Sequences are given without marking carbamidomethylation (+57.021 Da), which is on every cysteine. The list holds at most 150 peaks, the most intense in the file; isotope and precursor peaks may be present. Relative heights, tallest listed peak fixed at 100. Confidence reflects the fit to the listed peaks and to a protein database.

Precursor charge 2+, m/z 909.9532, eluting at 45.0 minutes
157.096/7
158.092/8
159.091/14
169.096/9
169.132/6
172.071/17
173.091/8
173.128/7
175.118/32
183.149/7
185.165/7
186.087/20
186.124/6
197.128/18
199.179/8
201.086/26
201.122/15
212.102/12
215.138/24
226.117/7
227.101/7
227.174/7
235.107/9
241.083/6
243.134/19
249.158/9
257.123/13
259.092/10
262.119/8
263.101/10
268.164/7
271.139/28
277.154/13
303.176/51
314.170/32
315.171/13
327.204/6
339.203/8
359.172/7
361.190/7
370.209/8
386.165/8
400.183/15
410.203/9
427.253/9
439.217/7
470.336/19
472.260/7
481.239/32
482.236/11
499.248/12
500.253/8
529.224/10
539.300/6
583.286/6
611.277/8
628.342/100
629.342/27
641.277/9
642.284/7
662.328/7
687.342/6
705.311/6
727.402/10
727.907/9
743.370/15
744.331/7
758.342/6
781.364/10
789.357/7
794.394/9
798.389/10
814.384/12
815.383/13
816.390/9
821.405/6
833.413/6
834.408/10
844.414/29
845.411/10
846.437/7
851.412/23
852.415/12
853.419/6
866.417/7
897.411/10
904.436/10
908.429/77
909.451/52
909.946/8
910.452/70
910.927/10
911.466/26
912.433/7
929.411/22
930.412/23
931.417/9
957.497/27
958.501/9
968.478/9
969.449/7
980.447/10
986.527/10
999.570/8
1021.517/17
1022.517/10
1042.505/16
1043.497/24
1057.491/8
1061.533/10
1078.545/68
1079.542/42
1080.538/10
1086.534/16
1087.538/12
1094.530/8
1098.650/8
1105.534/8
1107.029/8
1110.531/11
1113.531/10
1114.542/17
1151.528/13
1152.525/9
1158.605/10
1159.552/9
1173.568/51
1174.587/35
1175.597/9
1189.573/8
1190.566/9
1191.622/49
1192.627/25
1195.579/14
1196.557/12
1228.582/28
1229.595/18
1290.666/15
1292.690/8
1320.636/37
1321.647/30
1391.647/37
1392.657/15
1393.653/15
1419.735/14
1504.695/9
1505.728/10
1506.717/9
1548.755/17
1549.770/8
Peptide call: NGVEEVLGLGPLSDYEK (prob. 0.90)
Molecular formula: C80H127N19O29; Precursor mass error: -7.1 ppm; Intensity explained: 20%; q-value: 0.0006; Neutral mass: 1817.892 Da
Annotation: b2+ at 172.071; internal-LGP at 268.164; b3+ at 271.139; b4+ at 400.183; y3+ at 439.217; b5+ at 529.224; y5+ at 641.277; y5+ iso1 at 642.284; internal-PLSDYE at 705.311; b8-NH3+ at 781.364; b8+ at 798.389; y16-NH3++ at 844.414; y7+ at 851.412; y7+ iso1 at 852.415; y7+ iso2 at 853.419; y9+ at 1021.517; y9+ iso1 at 1022.517; y10+ at 1078.545; y10+ iso1 at 1079.542; y10+ iso2 at 1080.538; y11-NH3+ at 1174.587; y11-NH3+ iso1 at 1175.597; y11+ at 1191.622; y11+ iso1 at 1192.627; y13+ at 1419.735
Probably co-isolated: ELANAFSELTDPLDQR, charge 2, m/z 909.95; its peaks: y1+ at 175.118; b2+ at 243.134; y2+ at 303.176; b3+ at 314.170; b5+ at 499.248; y5+ at 628.342; y6+ at 743.370; y8+ at 957.497; y9+ at 1086.534; y10+ at 1173.568; y11+ at 1320.636; y13+ at 1505.728

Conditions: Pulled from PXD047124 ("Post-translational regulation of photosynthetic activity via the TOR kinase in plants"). The sample was prepared from Nicotiana benthamiana. Sample conditions: material: leaf; treatment: biotin labelling; time: 2 h; extract: streptavidin enrichment of biotinylated proteins. Protein cleavage by trypsin. Tandem mass spectra were obtained on Q Exactive by means of HCD fragmentation.